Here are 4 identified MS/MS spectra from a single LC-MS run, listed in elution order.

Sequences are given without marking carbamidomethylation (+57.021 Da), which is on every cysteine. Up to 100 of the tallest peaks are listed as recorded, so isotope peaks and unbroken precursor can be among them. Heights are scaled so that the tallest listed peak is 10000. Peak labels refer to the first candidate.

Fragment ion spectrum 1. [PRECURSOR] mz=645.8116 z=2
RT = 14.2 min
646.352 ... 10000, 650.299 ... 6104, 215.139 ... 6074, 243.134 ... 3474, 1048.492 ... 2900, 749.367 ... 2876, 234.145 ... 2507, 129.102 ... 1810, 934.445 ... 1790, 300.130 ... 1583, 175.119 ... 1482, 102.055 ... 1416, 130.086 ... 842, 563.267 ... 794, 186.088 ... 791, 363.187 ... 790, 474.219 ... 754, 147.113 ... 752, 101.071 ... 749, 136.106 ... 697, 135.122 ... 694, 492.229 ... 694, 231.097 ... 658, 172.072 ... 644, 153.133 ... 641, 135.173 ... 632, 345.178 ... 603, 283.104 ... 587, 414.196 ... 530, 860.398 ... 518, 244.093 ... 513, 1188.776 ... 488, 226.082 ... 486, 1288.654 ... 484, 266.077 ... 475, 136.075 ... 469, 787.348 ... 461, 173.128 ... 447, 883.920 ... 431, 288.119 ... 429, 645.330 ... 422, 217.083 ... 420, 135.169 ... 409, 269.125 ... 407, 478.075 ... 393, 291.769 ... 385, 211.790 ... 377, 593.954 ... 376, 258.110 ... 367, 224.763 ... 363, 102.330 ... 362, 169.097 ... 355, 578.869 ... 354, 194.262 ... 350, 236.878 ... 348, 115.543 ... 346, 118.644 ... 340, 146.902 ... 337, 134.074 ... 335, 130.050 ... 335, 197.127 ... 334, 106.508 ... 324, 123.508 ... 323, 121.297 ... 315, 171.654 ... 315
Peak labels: y6 650.299, a2 215.139, b2 243.134, y10 1048.492, y7 749.367, y2 234.145, y1-H2O 129.102, y9 934.445, NGQ internal 300.130, imm(E) 102.055, y1-NH3 130.086, y5 563.267, GQ internal 186.088, y3 363.187, y4-H2O 474.219, y1 147.113, imm(Q) 101.071, y4 492.229, NG internal 172.072, y3-H2O 345.178, b4 414.196, y8-NH3 860.398, EN internal 244.093, EN-H2O internal 226.082, SAE internal 288.119, ES internal 217.083
Match: LENGQVSAEESK
Chance of being right: 99%
Alternatives: none
PTMs: none
Mass error: -1.0 ppm
Bonds covered: 10 of 11
Protein match: Caldesmon 1 (Cald1, E9QA15)
Protein positions: 226-237
Taxon: Mus musculus

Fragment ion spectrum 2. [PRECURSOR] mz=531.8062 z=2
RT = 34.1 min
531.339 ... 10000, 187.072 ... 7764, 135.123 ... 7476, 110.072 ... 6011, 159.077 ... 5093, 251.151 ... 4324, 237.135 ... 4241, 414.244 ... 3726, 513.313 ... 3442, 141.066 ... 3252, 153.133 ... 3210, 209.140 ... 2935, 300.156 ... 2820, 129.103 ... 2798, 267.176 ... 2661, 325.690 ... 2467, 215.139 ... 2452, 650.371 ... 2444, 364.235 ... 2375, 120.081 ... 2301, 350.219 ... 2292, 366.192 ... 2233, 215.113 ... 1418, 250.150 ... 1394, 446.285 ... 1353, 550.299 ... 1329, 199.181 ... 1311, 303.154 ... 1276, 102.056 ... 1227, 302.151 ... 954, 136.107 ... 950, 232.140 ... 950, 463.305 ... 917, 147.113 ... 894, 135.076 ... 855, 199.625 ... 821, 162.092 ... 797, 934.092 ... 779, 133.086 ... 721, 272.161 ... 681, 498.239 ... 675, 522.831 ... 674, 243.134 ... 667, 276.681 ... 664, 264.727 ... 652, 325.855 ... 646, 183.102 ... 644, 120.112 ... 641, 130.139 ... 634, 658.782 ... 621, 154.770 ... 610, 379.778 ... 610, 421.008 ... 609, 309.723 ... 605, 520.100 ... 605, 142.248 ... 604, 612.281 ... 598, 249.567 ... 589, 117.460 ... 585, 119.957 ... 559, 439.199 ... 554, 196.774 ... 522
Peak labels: b2 187.072, y1-H2O 135.123, imm(H) 110.072, a2 159.077, IH internal 251.151, HV internal 237.135, y3 414.244, y4 513.313, y1 153.133, HV-CO internal 209.140, b3 300.156, y2 267.176, y5++ 325.690, EL-CO internal 215.139, y5 650.371, LIH internal 364.235, imm(F) 120.081, IHV internal 350.219, y2-NH3 250.150, b5 550.299, imm(E) 102.056, y1-NH3 136.107, LIHV internal 463.305, a3 272.161, EL internal 243.134
Match: GELIHVFNK(+6)
Chance of being right: 99%
Alternatives: none
PTMs: a heavy SILAC label on K9
Mass error: +1.3 ppm
Bonds covered: 7 of 8
Protein match: Cytosolic 5'-nucleotidase 3A (Nt5c3a, Q9D020)
Protein positions: 239-247
Taxon: Mus musculus

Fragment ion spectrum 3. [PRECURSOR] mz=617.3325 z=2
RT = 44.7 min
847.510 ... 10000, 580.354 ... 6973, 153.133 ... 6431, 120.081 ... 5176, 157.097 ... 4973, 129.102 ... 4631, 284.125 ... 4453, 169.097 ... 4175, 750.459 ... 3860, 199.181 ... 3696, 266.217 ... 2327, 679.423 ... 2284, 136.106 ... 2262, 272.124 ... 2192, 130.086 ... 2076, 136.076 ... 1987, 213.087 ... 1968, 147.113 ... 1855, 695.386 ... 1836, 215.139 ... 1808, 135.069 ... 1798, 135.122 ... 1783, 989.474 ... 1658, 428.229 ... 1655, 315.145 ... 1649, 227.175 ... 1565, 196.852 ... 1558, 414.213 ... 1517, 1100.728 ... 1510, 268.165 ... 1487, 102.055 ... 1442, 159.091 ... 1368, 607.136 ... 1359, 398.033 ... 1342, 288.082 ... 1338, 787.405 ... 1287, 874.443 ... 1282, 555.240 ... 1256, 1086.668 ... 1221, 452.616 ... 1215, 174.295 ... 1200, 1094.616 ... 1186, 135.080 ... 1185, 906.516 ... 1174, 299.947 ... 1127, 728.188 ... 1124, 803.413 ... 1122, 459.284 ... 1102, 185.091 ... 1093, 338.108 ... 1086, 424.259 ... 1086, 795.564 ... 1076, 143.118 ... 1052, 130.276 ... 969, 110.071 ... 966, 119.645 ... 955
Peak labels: y7 847.510, y4 580.354, y1 153.133, b2 157.097, a2 129.102, DPA internal 284.125, PA internal 169.097, y6 750.459, y2 266.217, y5 679.423, y1-NH3 136.106, b3 272.124, DP internal 213.087, PAVWQL internal 695.386, y1-H2O 135.122, WQL internal 428.229, WQ internal 315.145, VWQ internal 414.213, PAV internal 268.165, imm(W) 159.091, GDD internal 288.082, b6 555.240, DP-CO internal 185.091, y7++ 424.259
Match: VGDDPAVWQLK(+6)
Chance of being right: 99%
Alternatives: none
PTMs: a heavy SILAC label on K11
Mass error: +0.6 ppm
Bonds covered: 8 of 10
Protein match: Talin-1 (Tln1, P26039)
Protein positions: 2105-2115
Taxon: Mus musculus

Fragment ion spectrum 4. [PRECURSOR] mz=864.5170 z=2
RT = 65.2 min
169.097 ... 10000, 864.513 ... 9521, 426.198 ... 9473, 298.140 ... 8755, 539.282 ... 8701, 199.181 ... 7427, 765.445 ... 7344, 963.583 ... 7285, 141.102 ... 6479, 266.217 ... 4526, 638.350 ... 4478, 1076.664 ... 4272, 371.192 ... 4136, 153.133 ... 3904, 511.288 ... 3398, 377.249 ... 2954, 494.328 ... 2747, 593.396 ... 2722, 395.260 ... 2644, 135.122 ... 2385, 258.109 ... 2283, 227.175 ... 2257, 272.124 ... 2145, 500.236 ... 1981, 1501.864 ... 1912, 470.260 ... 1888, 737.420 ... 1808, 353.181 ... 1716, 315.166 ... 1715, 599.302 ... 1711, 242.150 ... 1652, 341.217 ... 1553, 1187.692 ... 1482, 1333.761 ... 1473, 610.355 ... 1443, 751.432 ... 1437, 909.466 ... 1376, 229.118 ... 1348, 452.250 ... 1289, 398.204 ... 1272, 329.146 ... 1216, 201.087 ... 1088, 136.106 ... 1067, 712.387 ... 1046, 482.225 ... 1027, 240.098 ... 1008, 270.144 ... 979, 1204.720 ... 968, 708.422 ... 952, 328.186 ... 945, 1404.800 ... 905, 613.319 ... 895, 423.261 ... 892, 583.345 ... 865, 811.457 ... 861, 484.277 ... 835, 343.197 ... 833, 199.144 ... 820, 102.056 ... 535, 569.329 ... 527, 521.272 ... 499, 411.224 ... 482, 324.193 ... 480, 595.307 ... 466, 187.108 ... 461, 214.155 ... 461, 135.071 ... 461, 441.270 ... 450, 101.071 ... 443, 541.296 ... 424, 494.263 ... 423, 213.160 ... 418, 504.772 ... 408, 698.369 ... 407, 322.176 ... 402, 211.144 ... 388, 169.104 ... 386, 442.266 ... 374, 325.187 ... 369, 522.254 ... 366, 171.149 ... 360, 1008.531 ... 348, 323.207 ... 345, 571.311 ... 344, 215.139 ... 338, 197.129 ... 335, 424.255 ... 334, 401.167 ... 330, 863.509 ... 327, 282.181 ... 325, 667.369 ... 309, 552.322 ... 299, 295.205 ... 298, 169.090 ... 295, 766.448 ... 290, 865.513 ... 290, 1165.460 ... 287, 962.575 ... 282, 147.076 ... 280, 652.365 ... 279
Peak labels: precursor++ 864.513, PAEQ internal 426.198, PAE internal 298.140, PAEQL internal 539.282, a2 199.181, b7 765.445, b9 963.583, y2 266.217, PAEQLV internal 638.350, y10 1076.664, EQL internal 371.192, y1 153.133, b4-H2O 377.249, y4 494.328, y5 593.396, b4 395.260, y1-H2O 135.122, b2 227.175, VGD internal 272.124, y14 1501.864, EQLV internal 470.260, EQL-H2O internal 353.181, QLV internal 341.217, y11-NH3 1187.692, b13 1333.761, y14++ 751.432, AEQ internal 329.146, y1-NH3 136.106, y11 1204.720, y6 708.422, VVE internal 328.186, y13 1404.800, imm(E) 102.056, IPAE internal 411.224, VVEI internal 441.270, imm(Q) 101.071, IPA internal 282.181, b7 iso1 766.448, b6 652.365
Match: IIPAEQLVVGDVVEIK(+6)
Chance of being right: 99%
Alternatives: none
PTMs: a heavy SILAC label on K16
Mass error: +1.1 ppm
Bonds covered: 13 of 15
Protein match: Potassium-transporting ATPase alpha chain 2 (Atp12a, Q9Z1W8)
Protein positions: 190-205
Taxon: Mus musculus

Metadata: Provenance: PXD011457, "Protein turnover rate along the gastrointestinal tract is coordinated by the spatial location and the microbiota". The biological source of the sample is Mus musculus. Sample details: treatment: germ-free. Peptides were produced with trypsin as the protease. Precursors were fragmented using HCD.